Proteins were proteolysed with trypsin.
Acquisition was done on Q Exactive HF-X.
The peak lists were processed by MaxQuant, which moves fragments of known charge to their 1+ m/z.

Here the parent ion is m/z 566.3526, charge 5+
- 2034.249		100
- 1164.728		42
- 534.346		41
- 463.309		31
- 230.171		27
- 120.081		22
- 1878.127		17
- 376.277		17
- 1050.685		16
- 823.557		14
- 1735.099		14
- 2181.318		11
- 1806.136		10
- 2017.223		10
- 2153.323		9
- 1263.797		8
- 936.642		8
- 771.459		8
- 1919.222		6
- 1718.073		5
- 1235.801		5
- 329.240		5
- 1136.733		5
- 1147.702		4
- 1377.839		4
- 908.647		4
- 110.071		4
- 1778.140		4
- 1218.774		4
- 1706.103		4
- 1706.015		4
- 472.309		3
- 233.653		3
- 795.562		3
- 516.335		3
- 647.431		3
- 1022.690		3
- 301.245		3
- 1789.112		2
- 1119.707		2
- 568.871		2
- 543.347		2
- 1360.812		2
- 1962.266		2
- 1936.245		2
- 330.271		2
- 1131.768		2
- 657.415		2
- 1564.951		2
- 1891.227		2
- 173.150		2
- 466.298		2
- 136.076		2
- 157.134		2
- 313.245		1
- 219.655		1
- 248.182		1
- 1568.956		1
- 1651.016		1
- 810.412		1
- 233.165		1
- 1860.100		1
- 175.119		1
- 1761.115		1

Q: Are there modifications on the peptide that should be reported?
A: Yes; a TMT 6/10/11-plex tag on the N-terminus, a TMT 6/10/11-plex tag on K3, a TMT 6/10/11-plex tag on K9 and a TMT 6/10/11-plex tag on K17.

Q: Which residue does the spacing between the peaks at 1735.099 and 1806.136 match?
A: The separation is 71.037, consistent with alanine (A) at residue mass 71.037.

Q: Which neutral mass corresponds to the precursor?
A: Computed: 2826.727 Da. Method: (m/z − 1.00728) × 5.

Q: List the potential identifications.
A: [TMT6plex]-VHK[TMT6plex]INNVNK[TMT6plex]ALDFIASK[TMT6plex] (0.99)

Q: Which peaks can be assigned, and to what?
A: H immonium at 110.071 | F immonium at 120.081 | tag ion at 230.171 | b2^2+ at 233.653 | a1 at 301.245 | b1 at 329.240 | y1 at 376.277 | y2 at 463.309 | b2 at 466.298 | internal NK[TMT6plex] at 472.309 | y3-H2O at 516.335 | y3 at 534.346 | internal NK[TMT6plex]A at 543.347 | y4 at 647.431 | internal K[TMT6plex]ALD at 657.415 | a3 at 795.562 | b3 at 823.557 | a4 at 908.647 | b4 at 936.642 | a5 at 1022.690 | b5 at 1050.685 | a6 at 1136.733 | b14^2+ at 1147.702 | b6 at 1164.728 | a7 at 1235.801 | b7 at 1263.797 | b8-NH3 at 1360.812 | b8 at 1377.839 | y10 at 1564.951 | b9-NH3 at 1718.073 | b9 at 1735.099 | a10 at 1778.140 | b10-NH3 at 1789.112 | b10 at 1806.136 | a11 at 1891.227 | b11 at 1919.222 | b12-NH3 at 2017.223 | b12 at 2034.249 | a13 at 2153.323 | b13 at 2181.318

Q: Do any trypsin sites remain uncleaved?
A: The peptide has 2, after K3 and K9.

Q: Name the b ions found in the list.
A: b1, b2, b3, b4, b5, b6, b7, b8, b9, b10, b11, b12, b13 and b14.

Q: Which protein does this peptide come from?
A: Alpha-actinin-4 (ACTN4, O43707), residues 106 to 122.